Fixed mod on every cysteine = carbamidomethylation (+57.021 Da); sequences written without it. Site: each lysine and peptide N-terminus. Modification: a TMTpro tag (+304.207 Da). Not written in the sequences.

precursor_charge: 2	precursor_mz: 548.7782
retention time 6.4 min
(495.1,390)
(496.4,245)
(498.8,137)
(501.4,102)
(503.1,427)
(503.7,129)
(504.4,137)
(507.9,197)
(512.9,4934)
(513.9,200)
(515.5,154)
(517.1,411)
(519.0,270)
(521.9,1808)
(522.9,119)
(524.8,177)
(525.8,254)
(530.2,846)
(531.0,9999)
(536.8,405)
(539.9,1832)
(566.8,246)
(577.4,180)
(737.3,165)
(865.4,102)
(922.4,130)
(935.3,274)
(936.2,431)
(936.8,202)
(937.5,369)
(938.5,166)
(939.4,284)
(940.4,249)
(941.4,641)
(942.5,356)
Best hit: SGQCQGR
Conf.: probable, 90%
PTMs: only the fixed ones; Formula: C36[13C]7H74N14[15N]2O15S; Theoretical neutral mass: 1095.5416 Da; Intensity explained: 7%; Cleavages seen: 0 of 6; Species: Homo sapiens; Precursor neutral mass: 1095.542 Da; Order not fixed by the main ion series: S1-R7
Annotation:
539.9 precursor-H2O++

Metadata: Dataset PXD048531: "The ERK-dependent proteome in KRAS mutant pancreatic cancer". Species of origin: Homo sapiens. Sample details: material: cultured cells; health: pancreatic ductal adenocarcinoma (KRAS mutant); extract: total peptides (global proteome); multiplexed conditions: SCH772984 1 uM vs vehicle (DMSO), 1 h and 24 h; fraction: 8. Protein cleavage by trypsin. Instrument: Orbitrap Fusion Lumos; fragmentation: CID. MS2 resolution: low (0.5 m/z tolerance).